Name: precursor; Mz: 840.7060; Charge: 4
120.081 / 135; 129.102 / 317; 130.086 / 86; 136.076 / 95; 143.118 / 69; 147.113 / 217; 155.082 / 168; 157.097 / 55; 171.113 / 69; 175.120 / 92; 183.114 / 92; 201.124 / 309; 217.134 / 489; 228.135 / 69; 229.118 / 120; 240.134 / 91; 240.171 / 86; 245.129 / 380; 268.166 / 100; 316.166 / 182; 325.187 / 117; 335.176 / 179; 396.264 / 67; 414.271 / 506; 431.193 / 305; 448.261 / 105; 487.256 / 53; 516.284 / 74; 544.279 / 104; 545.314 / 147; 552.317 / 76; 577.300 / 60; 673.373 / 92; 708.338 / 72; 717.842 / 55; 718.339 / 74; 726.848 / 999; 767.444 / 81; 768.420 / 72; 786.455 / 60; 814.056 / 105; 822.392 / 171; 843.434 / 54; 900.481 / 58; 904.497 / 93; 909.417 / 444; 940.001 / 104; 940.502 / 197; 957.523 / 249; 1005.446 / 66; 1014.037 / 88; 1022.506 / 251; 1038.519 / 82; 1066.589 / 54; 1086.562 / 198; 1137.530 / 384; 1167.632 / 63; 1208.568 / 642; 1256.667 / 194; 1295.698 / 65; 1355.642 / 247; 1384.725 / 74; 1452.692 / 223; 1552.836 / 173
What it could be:
1) GSLGATGEIKGPTVGGGLPGIGVQGLEGNLQMPGIK	90%
Precursor error: +0.9 ppm; Matched intensity: 31%; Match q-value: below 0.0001; Protein match: Neuroblast differentiation-associated protein AHNAK (AHNAK, Q09666); Position in protein: 5463-5498; Protein's organism: Homo sapiens; Measured neutral mass: 3358.795 Da; Order not fixed by the main ion series: G1-T6, E8-L18, P19-V23, G25-L26, G28-N29, P33-I35
Annotation:
m/z 147.11: y1
m/z 414.27: y4
m/z 545.31: y5
m/z 673.37: y6
m/z 786.46: y7
m/z 957.52: y9
m/z 1086.56: y10
m/z 1256.67: y12
m/z 1384.73: y13
m/z 904.50: y18^2
m/z 487.26: b6
m/z 544.28: b7
m/z 1552.84: b18
m/z 129.10: y1-H2O
m/z 130.09: y1-NH3
m/z 396.26: y4-H2O
m/z 940.50: y9-NH3
m/z 240.13: b3-H2O
m/z 768.42: b18-NH3^2
m/z 228.14: GGL internal
m/z 268.17: GLP internal
m/z 325.19: GGLP internal
m/z 552.32: PGIGVQ internal

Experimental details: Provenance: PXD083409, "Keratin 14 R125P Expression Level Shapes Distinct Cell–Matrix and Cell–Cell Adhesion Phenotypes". Organism: Homo sapiens. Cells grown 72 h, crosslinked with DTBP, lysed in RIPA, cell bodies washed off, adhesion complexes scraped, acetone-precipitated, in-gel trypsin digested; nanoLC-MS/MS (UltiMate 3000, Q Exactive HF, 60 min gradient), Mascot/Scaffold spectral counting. The sample: material: integrin adhesion complexes from keratinocytes; time: 72 h culture; extract: DTBP-crosslinked integrin adhesion complex isolation, in-gel trypsin digestion. Protein cleavage by trypsin. Acquired on Q Exactive HF.